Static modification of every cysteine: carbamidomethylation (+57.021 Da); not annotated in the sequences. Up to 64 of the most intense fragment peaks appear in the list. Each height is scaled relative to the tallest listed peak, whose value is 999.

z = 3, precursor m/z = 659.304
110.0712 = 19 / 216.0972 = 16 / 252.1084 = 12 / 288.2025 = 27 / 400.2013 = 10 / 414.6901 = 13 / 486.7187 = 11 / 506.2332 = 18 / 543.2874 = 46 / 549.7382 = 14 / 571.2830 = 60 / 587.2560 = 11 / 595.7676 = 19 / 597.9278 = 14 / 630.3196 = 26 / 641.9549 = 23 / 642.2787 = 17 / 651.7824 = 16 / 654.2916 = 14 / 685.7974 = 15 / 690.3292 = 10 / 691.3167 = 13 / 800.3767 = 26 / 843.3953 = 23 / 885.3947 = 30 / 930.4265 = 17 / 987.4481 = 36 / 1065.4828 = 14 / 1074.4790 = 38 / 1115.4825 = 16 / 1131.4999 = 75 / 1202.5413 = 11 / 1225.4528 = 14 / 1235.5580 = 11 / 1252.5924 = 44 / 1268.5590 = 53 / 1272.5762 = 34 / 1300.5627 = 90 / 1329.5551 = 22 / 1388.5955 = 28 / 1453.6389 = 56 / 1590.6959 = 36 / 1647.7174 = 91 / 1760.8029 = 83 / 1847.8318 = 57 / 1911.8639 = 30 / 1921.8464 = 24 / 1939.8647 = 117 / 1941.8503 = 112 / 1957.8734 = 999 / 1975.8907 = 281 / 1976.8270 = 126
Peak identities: y5 at 571.2830, y8 +GQS at 843.3953, y9 +S at 930.4265, y10 +G at 987.4481, y11 +S at 1074.4790, y12 +G at 1131.4999, y13 +H at 1268.5590, y15 +GQ at 1453.6389, y16 +H at 1590.6959, y17 +G at 1647.7174, y18 +L at 1760.8029, y19 +S at 1847.8318, b2 +QS at 216.0972, b13++ at 595.7676, b5-NH3 at 506.2332, b7-H2O at 690.3292, b7-NH3 at 691.3167, b8-NH3++ at 414.6901, b9-NH3 at 885.3947, b10-NH3++ at 486.7187, b13-NH3++ at 587.2560, b15-NH3 at 1388.5955, p at 1975.8907, internal-GHG at 252.1084, imm(H) at 110.0712
Peptide: QSLGHGQHGSGSGQSPS[Formyl]PSR 25% / QSLGHGQHGSGSGQSPSPS[Formyl]R 25% / QSLGHGQHGSGSGQS[Formyl]PSPSR 10% / QSLGHGQHGSGS[Formyl]GQSPSPSR 5%

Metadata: Organism of origin: Mus musculus. Recorded for this sample: material: CD4+ effector T cells; extract: Strep-Tactin affinity purification of PD-1 complexes. Cleaved with trypsin. MS instrument: Orbitrap Fusion Lumos. Fragment m/z values are singly charged equivalents where a charge could be assigned, and as recorded otherwise.